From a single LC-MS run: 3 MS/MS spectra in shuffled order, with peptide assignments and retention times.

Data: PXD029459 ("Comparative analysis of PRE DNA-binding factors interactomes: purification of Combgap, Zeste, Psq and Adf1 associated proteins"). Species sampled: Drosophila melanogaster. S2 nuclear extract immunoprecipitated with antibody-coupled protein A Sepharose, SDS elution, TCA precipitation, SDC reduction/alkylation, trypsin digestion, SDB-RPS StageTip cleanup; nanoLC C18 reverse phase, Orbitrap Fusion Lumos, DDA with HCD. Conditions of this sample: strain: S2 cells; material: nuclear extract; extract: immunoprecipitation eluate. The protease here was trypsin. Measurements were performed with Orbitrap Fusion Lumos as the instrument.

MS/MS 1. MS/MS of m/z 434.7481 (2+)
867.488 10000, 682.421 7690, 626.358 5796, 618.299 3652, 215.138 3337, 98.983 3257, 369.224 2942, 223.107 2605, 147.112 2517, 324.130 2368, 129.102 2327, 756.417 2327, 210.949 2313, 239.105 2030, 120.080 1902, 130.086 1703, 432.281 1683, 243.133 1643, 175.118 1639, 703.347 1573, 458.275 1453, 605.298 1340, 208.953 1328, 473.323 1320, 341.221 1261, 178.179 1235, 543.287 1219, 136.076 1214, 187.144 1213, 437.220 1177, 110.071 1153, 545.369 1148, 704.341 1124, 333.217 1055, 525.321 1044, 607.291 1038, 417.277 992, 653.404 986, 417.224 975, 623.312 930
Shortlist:
* GEHLVSVK - near certain, 99%
Peak labels:
682.421 → y6
147.112 → y1
324.130 → b3
129.102 → y1-H2O
130.086 → y1-NH3
432.281 → y4
605.298 → b6-H2O
437.220 → b4
110.071 → imm. H
545.369 → y5
333.217 → y3
623.312 → b6
Retention time: 25.4 min

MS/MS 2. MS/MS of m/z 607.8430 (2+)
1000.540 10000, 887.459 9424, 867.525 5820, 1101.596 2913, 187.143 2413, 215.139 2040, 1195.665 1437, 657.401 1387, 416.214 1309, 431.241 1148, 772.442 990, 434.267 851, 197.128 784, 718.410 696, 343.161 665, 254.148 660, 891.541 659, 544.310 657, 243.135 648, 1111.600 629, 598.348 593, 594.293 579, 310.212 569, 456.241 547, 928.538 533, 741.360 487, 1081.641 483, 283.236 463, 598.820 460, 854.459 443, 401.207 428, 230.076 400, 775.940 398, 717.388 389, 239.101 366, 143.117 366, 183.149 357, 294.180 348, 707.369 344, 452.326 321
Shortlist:
* LTLN[+0.9840]DLLHFK - near certain, 99%
Peak labels:
1000.540 → y8
887.459 → y7
1101.596 → y9
187.143 → a2
215.139 → b2
657.401 → y5
431.241 → y3
772.442 → y6
197.128 → b2-H2O
310.212 → b3-H2O
294.180 → y2
Retention time: 57.3 min

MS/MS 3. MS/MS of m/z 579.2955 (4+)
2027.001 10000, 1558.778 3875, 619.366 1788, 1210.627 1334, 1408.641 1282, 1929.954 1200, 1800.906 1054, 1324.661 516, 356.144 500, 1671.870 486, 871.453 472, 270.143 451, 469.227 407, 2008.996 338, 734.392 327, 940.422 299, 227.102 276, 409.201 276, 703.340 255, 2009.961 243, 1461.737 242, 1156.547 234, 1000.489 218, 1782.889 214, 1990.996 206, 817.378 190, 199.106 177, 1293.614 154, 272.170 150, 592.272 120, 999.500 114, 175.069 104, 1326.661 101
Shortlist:
* SSIPEELPHNPLEHDPLHPR - near certain, 99%
Peak labels:
2027.001 → y17
1558.778 → y13
619.366 → y5
1210.627 → y10
1929.954 → y16
1800.906 → y15
1324.661 → y11
356.144 → int(PEE)
1671.870 → y14
871.453 → y7
270.143 → b3-H2O
469.227 → int(IPEE)
2008.996 → y17-H2O
734.392 → y6
227.102 → int(PE)
703.340 → int(PEELPH)
2009.961 → y17-NH3
1461.737 → y12
1000.489 → y8
1782.889 → y15-H2O
199.106 → int(PE-CO)
272.170 → y2
592.272 → int(PLEHD)
175.069 → b2
Retention time: 41.1 min